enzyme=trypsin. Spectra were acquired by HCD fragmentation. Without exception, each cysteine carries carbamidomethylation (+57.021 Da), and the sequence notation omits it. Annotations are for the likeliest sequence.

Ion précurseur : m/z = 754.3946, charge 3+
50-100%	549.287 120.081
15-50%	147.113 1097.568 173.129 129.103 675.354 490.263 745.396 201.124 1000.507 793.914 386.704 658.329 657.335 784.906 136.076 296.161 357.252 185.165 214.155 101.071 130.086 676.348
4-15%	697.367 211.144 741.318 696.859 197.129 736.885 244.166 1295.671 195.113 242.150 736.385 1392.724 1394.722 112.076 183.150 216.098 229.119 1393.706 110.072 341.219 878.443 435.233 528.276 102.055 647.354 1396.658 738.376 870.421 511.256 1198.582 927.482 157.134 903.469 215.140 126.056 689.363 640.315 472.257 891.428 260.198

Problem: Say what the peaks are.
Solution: y1 (147.11) | y2 (260.20) | y3 (357.25) | y8 (903.47) | y9 (1000.51) | y10 (1097.57) | y10^2 (549.29) | y12 (1295.67) | y13 (1392.72) | y13^2 (696.86) | y14^2 (745.40) | y15^2 (793.91) | b2 (242.15) | b5 (528.28) | b6 (675.35) | y1-H2O (129.10) | y1-NH3 (130.09) | y14-H2O^2 (736.39) | y14-NH3^2 (736.89) | y15-H2O^2 (784.91) | b3-NH3 (296.16) | b5-NH3 (511.26) | b6-H2O (657.34) | b6-NH3 (658.33) | a1 (101.07) | a2 (214.16) | a6 (647.35) | internal PL-CO (183.15) | internal PP (195.11) | internal PL (211.14) | internal SQ (216.10) | Imm-E (102.06) | Imm-F (120.08)

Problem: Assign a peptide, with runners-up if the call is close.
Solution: QIASQFPPPPTPPAMESQPLK (confidence 99%)